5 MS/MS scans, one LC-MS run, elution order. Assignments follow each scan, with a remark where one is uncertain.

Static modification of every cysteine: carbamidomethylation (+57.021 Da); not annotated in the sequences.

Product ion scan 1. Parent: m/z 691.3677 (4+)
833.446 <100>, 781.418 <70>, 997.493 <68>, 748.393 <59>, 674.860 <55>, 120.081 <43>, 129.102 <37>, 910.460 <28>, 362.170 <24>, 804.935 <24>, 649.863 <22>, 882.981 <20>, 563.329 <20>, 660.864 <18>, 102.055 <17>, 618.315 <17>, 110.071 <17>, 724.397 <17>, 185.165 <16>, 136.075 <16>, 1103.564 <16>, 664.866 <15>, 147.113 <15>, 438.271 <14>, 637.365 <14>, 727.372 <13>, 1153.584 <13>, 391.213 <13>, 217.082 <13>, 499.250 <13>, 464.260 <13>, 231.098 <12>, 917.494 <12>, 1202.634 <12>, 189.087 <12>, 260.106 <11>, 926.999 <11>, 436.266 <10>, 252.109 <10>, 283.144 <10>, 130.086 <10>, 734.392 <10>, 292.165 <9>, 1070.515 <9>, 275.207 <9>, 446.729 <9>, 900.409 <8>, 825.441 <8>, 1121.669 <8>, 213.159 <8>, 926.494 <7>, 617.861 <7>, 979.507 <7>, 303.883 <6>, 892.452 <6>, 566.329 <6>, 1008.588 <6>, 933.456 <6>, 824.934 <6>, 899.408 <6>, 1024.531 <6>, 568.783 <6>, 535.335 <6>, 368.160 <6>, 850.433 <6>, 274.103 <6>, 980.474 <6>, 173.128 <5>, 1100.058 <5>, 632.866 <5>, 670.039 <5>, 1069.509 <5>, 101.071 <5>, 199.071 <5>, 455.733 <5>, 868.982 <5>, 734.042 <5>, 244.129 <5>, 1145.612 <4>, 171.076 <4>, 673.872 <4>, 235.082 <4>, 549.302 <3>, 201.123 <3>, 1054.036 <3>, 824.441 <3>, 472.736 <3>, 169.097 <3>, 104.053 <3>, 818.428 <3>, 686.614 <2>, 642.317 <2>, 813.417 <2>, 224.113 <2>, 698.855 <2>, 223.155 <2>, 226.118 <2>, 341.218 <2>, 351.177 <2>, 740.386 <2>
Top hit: LVNHVSSMRPNIFLGVSEGSAQYKK at M+1
Estimated confidence: 0.99
Alternative assignments: none in contention
From protein: Ryanodine receptor 2 (RYR2, Q92736) | Residues: 648-672 | Residues the ladder does not order: L1-V2, N3-H4, S6-R9, P10-N11
What each peak is: 101.071 is Q immonium; 102.055 is E immonium; 104.053 is M immonium; 110.071 is H immonium; 120.081 is F immonium; 129.102 is y1-H2O; 130.086 is y1-NH3; 136.075 is Y immonium; 147.113 is y1; 185.165 is a2; 189.087 is internal-SE-CO; 199.071 is internal-SE-H2O; 213.159 is b2; 217.082 is internal-SE; 224.113 is internal-NH-CO; 226.118 is internal-GVS-H2O; 244.129 is internal-GVS; 252.109 is internal-NH; 274.103 is internal-SEG; 275.207 is y2; 292.165 is internal-YK; 351.177 is internal-VNH; 391.213 is y7++; 436.266 is a4; 438.271 is y3; 446.729 is y8-H2O++; 455.733 is y8++; 464.260 is b4; 499.250 is y9++; 535.335 is a5; 549.302 is y4-NH3; 563.329 is b5; 566.329 is y4; 568.783 is y11-NH3++; 618.315 is b11++; 637.365 is y5; 674.860 is b12++; 686.614 is parent-H2O++++; 698.855 is y13-NH3++; 724.397 is y6; 748.393 is b13++; 781.418 is y7; 804.935 is b14++; 824.441 is b15-H2O++; 824.934 is b15-NH3++; 825.441 is b15-NH3++ M+1; 833.446 is b15++; 850.433 is y23+++; 882.981 is b16++; 892.452 is y8-H2O; 910.460 is y8; 917.494 is b17-H2O++; 926.494 is b17++; 926.999 is b17++ M+1; 980.474 is y9-NH3; 997.493 is y9; 1024.531 is b9; 1054.036 is b20-H2O++; 1100.058 is y20++; 1153.584 is y11

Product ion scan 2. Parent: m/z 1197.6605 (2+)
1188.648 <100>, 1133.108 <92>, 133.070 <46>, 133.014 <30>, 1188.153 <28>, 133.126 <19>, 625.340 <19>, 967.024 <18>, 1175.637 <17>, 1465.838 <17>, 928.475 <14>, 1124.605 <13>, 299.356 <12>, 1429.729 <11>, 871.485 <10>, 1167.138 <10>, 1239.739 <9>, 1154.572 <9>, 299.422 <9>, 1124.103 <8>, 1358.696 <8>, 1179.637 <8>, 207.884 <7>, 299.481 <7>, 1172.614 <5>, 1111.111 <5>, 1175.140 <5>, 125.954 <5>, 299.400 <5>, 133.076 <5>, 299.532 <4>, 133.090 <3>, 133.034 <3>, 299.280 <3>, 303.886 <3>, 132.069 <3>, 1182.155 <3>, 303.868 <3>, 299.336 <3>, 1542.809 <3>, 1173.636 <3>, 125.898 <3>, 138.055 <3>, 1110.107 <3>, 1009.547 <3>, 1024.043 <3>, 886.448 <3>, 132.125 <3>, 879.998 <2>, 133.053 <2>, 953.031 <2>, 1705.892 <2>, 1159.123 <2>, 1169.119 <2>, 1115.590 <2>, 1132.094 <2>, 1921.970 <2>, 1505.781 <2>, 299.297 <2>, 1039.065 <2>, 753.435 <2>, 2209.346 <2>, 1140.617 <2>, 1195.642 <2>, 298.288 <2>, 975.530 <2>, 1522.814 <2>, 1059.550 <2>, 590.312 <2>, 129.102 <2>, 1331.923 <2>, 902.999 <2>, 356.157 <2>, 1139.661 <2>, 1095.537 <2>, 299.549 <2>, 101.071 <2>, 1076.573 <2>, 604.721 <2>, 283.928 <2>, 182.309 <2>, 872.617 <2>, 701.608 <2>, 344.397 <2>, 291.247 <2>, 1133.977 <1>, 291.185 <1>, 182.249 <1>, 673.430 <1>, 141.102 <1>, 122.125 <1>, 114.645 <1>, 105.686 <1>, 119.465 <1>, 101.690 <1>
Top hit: LWSTFHRPELVRPALENSLK at M+1
Estimated confidence: 0.90
Alternative assignments: none in contention
From protein: Aldo-keto reductase family 1 member C3 (AKR1C3, P42330) | Residues: 85-104 | Residues the ladder does not order: W2-F5, H6-R7, P8-E9, L10-R12, P13-L15, S18-L19
What each peak is: 129.102 is y1-H2O; 590.312 is y5; 871.485 is y8; 879.998 is y15++; 928.475 is b7; 967.024 is b16++; 1024.043 is b17++; 1039.065 is y18-NH3++; 1115.590 is b19-NH3++; 1124.103 is b19++; 1124.605 is b19++ M+1; 1132.094 is y19-NH3++; 1140.617 is y19++; 1154.572 is b9; 1188.153 is parent-H2O++; 1188.648 is parent-NH3++; 1239.739 is y11; 1465.838 is y13; 1522.814 is b12

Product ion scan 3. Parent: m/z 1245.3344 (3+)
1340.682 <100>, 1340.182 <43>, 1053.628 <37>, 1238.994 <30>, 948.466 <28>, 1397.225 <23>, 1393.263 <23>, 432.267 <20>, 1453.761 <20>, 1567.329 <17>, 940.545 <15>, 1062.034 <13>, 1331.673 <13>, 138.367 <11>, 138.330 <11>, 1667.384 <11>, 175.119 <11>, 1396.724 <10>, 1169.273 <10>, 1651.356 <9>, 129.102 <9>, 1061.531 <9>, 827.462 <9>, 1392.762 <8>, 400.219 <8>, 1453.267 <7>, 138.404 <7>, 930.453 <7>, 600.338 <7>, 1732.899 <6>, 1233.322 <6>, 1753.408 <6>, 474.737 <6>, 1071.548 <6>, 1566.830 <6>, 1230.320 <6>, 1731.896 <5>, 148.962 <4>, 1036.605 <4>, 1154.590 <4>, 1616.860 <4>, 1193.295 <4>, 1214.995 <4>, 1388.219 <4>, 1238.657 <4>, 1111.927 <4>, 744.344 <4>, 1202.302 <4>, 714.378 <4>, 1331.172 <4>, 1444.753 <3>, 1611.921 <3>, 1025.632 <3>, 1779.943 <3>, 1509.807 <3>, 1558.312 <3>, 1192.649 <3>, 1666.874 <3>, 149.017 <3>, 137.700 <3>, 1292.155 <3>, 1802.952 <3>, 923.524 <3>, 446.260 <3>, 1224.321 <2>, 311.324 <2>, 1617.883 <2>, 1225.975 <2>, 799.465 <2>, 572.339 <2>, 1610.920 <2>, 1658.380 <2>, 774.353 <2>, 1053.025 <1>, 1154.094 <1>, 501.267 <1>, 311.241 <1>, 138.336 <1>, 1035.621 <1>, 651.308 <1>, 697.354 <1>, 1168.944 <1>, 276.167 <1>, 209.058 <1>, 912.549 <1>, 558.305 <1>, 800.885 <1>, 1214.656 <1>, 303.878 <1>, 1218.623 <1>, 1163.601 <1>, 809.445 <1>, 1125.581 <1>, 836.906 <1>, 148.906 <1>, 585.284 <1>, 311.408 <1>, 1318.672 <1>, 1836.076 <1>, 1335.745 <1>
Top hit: KVGDTVNLLIPFQGKPKPQAIWTHDGCALDTRR at M+2
Estimated confidence: 0.95
Alternative assignments: none in contention
From protein: Myosin-binding protein H-like (MYBPHL, A2RUH7) | Residues: 66-98 | Residues the ladder does not order: K1-V2, G3-D4, P11-Q13, P16-K17, P18-A20, T23-D25, G26-D30, T31-R32
What each peak is: 175.119 is y1; 400.219 is b4; 432.267 is y3; 474.737 is y8++; 501.267 is b5; 558.305 is internal-PFQGK; 572.339 is a6; 600.338 is b6; 651.308 is y11++; 697.354 is b7-NH3; 714.378 is b7; 744.344 is y12++; 799.465 is a8; 800.885 is y13++; 809.445 is b8-H2O; 827.462 is b8; 912.549 is a9; 923.524 is b9-NH3; 930.453 is y8-H2O; 940.545 is b9; 948.466 is y8; 1025.632 is a10; 1035.621 is b10-H2O; 1036.605 is b10-NH3; 1053.025 is y18-NH3++; 1053.628 is b10; 1061.531 is y18++; 1062.034 is y18++ M+1; 1125.581 is y19++; 1154.094 is y20++; 1154.590 is y20++ M+1; 1168.944 is y31+++; 1169.273 is y31+++ M+1; 1238.657 is parent-H2O+++; 1238.994 is parent-NH3+++; 1331.172 is y23-H2O++; 1331.673 is y23-NH3++; 1340.182 is y23++; 1340.682 is y23++ M+1; 1388.219 is y24-NH3++; 1392.762 is b25++; 1393.263 is b25++ M+1; 1396.724 is y24++; 1397.225 is y24++ M+1; 1444.753 is y25-NH3++; 1453.267 is y25++; 1453.761 is y25++ M+1; 1509.807 is y26++; 1558.312 is y27-NH3++; 1566.830 is y27++; 1567.329 is y27++ M+1; 1610.920 is b15; 1611.921 is b15 M+1; 1658.380 is y29-NH3++; 1666.874 is y29++; 1667.384 is y29++ M+1; 1836.076 is b17

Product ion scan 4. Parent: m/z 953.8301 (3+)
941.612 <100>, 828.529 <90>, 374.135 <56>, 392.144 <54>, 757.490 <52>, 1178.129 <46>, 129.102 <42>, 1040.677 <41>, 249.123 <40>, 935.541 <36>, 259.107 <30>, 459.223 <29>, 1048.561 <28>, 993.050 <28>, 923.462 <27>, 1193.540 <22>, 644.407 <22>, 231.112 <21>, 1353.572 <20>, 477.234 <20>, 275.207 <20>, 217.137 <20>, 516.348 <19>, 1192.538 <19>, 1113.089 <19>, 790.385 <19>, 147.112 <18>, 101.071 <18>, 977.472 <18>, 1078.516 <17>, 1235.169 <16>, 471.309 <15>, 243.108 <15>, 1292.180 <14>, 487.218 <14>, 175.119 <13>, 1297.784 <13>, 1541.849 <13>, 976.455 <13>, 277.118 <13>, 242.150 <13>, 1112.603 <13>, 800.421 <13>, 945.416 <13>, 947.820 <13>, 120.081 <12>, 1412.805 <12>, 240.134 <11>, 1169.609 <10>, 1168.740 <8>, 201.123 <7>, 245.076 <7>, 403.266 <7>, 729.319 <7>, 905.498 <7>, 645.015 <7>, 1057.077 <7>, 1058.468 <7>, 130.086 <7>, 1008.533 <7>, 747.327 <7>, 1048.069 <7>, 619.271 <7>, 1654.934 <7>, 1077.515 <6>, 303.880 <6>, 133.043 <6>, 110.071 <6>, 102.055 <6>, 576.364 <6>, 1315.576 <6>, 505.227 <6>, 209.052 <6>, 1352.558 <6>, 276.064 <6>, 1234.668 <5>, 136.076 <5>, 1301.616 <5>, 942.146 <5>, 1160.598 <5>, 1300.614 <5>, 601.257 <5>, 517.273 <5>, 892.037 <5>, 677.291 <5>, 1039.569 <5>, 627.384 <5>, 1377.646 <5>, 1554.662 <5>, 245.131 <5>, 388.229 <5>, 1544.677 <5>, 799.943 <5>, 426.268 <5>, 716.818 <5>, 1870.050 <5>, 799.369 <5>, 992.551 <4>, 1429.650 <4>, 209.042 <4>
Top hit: EFDINQQN(deam)SKIEDEQVLALQLQKK
Estimated confidence: 0.80
Alternative assignments: EFDINQQ(deam)NSKIEDEQVLALQLQKK [0.15]
Same sequence; the site is what is uncertain.
From protein: Myosin-6 (MYH6, P13533) | Residues: 1086-1109
What each peak is under the best match: 101.071 is Q immonium; 102.055 is a1; 120.081 is F immonium; 129.102 is y1-H2O; 130.086 is y1-NH3; 147.112 is y1; 242.150 is internal-LQ; 243.108 is internal-NQ; 245.076 is internal-ED; 249.123 is a2; 259.107 is b2-H2O; 275.207 is y2; 277.118 is b2; 374.135 is b3-H2O; 392.144 is b3; 403.266 is y3; 426.268 is internal-LALQ; 471.309 is y8++; 477.234 is a4; 487.218 is b4-H2O; 505.227 is b4; 516.348 is y4; 576.364 is y10-NH3++; 601.257 is b5-H2O; 619.271 is b5; 627.384 is y5-NH3; 644.407 is y5; 729.319 is b6-H2O; 747.327 is b6; 757.490 is y6; 828.529 is y7; 935.541 is y16++; 941.612 is y8; 947.820 is parent-H2O+++; 993.050 is y17++; 1040.677 is y9; 1048.069 is y18-H2O++; 1048.561 is y18-NH3++; 1057.077 is y18++; 1168.740 is y10; 1169.609 is y20-NH3++; 1178.129 is y20++; 1234.668 is y21++; 1292.180 is y22++; 1297.784 is y11; 1300.614 is b11-H2O; 1301.616 is b11-H2O M+1; 1412.805 is y12; 1429.650 is b12-H2O; 1541.849 is y13; 1544.677 is b13-H2O; 1654.934 is y14; 1870.050 is y16

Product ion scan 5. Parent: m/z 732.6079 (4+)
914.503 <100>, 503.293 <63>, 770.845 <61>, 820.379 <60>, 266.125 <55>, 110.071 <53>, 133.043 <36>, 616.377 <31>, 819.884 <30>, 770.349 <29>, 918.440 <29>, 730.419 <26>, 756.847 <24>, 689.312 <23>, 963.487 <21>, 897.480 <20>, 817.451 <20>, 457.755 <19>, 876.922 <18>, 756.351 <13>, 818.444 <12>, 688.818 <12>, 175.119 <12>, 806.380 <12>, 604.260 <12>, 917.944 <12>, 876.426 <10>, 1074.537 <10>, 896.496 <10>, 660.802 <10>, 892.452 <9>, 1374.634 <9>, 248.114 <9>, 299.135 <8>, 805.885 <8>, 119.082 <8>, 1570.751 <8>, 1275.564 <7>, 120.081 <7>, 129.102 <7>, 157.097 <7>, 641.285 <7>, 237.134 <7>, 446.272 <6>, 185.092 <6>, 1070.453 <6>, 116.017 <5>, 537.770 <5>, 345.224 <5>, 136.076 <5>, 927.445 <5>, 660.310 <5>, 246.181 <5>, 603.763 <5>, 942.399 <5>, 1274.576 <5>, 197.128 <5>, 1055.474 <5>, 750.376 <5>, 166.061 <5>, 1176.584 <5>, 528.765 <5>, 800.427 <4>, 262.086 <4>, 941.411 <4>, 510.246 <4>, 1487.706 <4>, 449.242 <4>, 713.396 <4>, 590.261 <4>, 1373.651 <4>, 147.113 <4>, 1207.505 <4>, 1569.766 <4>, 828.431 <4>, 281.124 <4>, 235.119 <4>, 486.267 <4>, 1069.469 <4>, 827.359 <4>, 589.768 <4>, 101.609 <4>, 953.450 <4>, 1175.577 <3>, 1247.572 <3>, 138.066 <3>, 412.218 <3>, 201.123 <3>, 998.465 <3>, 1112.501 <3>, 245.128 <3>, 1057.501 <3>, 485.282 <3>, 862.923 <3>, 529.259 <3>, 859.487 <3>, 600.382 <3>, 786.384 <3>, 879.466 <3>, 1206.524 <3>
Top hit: AGHPFMWN(deam)QHLGYVLTCPSNLGTGLR
Estimated confidence: 0.55
Alternative assignments: AGHPFMWNQ(deam)HLGYVLTCPSNLGTGLR [0.35]
Same sequence; the site is what is uncertain.
From protein: Creatine kinase M-type (CKM, P06732) | Residues: 267-292
What each peak is under the best match: 110.071 is H immonium; 120.081 is F immonium; 133.043 is C(cam) immonium; 136.076 is Y immonium; 157.097 is internal-PS-CO; 175.119 is y1; 185.092 is internal-PS; 235.119 is internal-HP; 245.128 is internal-PF; 248.114 is b3-H2O; 262.086 is internal-TC; 266.125 is b3; 281.124 is internal-PSN-H2O; 299.135 is internal-PSN; 345.224 is y3; 412.218 is internal-PSNL; 446.272 is y4; 449.242 is y9-NH3++; 457.755 is y9++; 485.282 is y5-H2O; 486.267 is y5-NH3; 503.293 is y5; 510.246 is b5; 528.765 is y10-H2O++; 529.259 is y10-NH3++; 537.770 is y10++; 604.260 is b10++; 616.377 is y6; 641.285 is b6; 660.802 is b11++; 689.312 is b12++; 713.396 is y7-NH3; 730.419 is y7; 770.845 is b13++; 800.427 is y8-NH3; 817.451 is y8; 820.379 is b14++; 827.359 is b7; 876.922 is b15++; 896.496 is y9-H2O; 897.480 is y9-NH3; 914.503 is y9; 918.440 is b25+++; 927.445 is b16++; 942.399 is b8; 1057.501 is y10-NH3; 1070.453 is b9; 1074.537 is y10; 1175.577 is y11; 1176.584 is y11 M+1; 1207.505 is b10

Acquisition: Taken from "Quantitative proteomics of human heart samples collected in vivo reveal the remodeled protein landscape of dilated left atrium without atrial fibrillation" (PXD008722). The specimen is from Homo sapiens. The sample: material: right atrium biopsy; clinical group: mitral valve regurgitation; fraction: 6. Cleavage enzyme: trypsin. Tandem mass spectra were obtained on Q Exactive by means of HCD fragmentation.